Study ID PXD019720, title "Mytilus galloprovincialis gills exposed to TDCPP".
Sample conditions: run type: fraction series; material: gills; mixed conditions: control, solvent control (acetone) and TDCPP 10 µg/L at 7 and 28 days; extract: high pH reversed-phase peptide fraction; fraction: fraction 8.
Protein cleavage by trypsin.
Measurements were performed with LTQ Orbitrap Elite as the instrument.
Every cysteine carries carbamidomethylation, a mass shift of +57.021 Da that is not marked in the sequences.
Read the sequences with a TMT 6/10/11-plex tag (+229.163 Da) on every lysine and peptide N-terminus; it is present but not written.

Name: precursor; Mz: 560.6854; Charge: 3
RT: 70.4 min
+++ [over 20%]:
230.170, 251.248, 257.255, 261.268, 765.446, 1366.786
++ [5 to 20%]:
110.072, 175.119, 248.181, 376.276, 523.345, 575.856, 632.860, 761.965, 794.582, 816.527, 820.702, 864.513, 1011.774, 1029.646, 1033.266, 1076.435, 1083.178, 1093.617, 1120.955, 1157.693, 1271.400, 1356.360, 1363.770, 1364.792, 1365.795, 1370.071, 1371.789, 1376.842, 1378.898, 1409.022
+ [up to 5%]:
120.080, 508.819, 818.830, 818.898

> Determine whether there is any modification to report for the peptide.
No, nothing to report.

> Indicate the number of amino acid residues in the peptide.
The peptide is 9 residues long.

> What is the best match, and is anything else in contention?
KQTVGGQFK (99%)

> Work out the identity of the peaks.
376.276	y1
523.345	y2
765.446	y5
864.513	y6
1093.617	y8
816.527	b3
1029.646	b6
1157.693	b7
120.080	imm F
230.170	cleaved tag

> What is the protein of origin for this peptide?
Uncharacterized protein (MGAL_10B086313, A0A8B6H7L9), residues 571 to 579.

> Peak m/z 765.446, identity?
m/z: 765.446 | Ion: y5 | Description: the last 5 residues (GGQFK), charge 1+

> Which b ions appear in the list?
b3, b6 and b7.

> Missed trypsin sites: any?
1, namely after K1.